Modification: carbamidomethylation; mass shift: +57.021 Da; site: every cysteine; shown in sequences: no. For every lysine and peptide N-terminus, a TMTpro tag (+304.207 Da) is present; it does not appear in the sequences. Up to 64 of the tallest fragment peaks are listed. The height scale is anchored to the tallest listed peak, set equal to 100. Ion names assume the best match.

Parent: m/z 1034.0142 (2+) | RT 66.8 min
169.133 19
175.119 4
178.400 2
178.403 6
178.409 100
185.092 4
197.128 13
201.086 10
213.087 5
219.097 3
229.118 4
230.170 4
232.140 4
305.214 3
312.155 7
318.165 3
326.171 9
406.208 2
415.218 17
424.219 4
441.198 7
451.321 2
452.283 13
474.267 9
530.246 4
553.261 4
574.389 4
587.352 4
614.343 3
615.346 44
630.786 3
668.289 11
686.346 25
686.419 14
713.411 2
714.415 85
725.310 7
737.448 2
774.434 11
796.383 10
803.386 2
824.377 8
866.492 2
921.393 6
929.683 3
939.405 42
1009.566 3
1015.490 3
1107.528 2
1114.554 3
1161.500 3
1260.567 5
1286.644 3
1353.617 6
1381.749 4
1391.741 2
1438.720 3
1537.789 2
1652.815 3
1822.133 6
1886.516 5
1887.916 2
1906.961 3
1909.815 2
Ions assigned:
- y(2)+ +EA, 219.097
- y(3)+ +V, 318.165
- y(4)+ +P, 415.218
- y(5)+ +D, 530.246
- y(13)+, 1353.617
- b(1)+ +F, 452.283
- b(2)+ +Y, 615.346
- b(3)+ +V, 714.415
- b(6)+ +PPT, 1009.566
- b(10)+, 1438.720
- b(11)+ +V, 1537.789
- b(12)+ +D, 1652.815
- y(2)-H2O+, 201.086
- a(2)+, 587.352
- a(3)+, 686.419
- int. VDP, 312.155
- int. PVE, 326.171
- int. PPTQ, 424.219
- int. DPVE, 441.198
- int. PPTQE, 553.261
- int. PPTQED, 668.289
- whole tag, 305.214
Best hit: FYVPPTQEDGVDPVEA, probability 99%
Modified residues: only the fixed ones
Elemental formula: C88[13C]7H140N18[15N]2O31
Backbone bonds with an ion: 9 of 15
Organism: Homo sapiens
Specificity: one end was not made by the enzyme
Stretches of unproven order: P4-T6, Q7-G10, E15-A16

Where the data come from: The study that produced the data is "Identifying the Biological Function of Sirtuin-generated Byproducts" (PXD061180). Organism of origin: Homo sapiens. Conditions of this sample: strain: HCT116; material: cell lysate; extract: soluble fraction after 48-58 °C heat gradient; multiplexed treatments: water control, O-acetyl-ADP-ribose, ADP-ribose, nicotinamide, NAD, AMP (1 mM each). The sample was digested using trypsin. The measurements used Orbitrap Fusion Lumos as the mass spectrometer and HCD for fragmentation.